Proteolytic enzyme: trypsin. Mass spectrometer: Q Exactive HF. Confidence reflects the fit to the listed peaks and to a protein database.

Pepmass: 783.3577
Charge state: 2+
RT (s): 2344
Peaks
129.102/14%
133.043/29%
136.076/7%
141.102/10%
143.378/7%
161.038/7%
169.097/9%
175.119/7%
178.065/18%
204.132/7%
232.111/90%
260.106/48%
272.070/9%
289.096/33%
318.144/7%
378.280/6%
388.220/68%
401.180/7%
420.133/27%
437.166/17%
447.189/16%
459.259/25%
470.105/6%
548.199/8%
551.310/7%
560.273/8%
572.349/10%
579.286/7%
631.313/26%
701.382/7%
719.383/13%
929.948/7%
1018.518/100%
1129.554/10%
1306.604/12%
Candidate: C(+57.02)VC(+57.02)QPGYELAPSGK, probability 0.99
Modifications: carbamidomethylation on C1 and carbamidomethylation on C3; Calculated mass: 1564.7014 Da; Precursor error: -0.4 ppm; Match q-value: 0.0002; Measured neutral mass: 1564.701 Da; Order not shown by the fragments: C1-V2, P5-Y7, P11-S12, G13-K14
Ions assigned: 129.102 [y1-18], 133.043 [a1], 136.076 [imm(Y)], 141.102 [AP-28 internal], 169.097 [AP internal], 204.132 [y2], 232.111 [a2], 260.106 [b2], 289.096 [C(+57.02)Q internal], 318.144 [PGY internal], 388.220 [y4], 420.133 [b3], 447.189 [PGYE internal], 459.259 [y5], 548.199 [b4], 560.273 [PGYEL internal], 572.349 [y6], 701.382 [y7], 1018.518 [y10], 1129.554 [y11-17], 1306.604 [y12]